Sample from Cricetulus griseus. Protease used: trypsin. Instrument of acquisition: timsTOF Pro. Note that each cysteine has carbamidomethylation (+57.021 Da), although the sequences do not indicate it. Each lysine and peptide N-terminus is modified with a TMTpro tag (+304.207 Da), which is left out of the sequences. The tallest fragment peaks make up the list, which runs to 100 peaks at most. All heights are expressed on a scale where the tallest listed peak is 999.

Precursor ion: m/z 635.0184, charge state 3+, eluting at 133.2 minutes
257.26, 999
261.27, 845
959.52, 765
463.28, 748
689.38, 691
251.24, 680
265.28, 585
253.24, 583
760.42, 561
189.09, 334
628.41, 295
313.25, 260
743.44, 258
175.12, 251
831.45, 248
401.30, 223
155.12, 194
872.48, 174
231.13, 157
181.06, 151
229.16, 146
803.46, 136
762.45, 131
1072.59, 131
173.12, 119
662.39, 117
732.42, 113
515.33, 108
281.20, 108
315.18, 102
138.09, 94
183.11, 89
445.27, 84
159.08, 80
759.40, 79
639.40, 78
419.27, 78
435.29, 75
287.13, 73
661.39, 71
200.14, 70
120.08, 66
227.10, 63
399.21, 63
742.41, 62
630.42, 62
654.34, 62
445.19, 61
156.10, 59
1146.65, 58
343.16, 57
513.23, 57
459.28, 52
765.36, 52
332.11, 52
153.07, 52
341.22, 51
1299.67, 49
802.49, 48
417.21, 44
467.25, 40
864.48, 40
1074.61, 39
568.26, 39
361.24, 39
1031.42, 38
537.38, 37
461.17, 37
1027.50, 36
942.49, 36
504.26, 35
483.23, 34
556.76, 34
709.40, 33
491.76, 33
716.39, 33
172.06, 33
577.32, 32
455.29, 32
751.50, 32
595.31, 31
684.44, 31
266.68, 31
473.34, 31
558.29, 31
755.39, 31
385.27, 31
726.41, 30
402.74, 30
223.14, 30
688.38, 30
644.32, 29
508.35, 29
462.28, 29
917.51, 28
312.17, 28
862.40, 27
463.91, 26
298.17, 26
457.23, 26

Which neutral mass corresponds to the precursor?
The calculation (m/z − 1.00728) × 3 returns 1902.033 Da.

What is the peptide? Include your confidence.
GTPEAALSEDINLIR
Match confidence: 0.99
Close rivals: none

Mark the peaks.
y1	175.12
internal-SED	332.11
internal-INL	341.22
a2	435.29
internal-LSED	445.19
b2-H2O	445.27
b2	463.28
y4	515.33
y5	628.41
a4	661.39
b4	689.38
y6-NH3	726.41
a5	732.42
b5-H2O	742.41
y6	743.44
b5	760.42
a6	803.46
b6	831.45
y7	872.48
y8-NH3	942.49
y8	959.52
y9	1072.59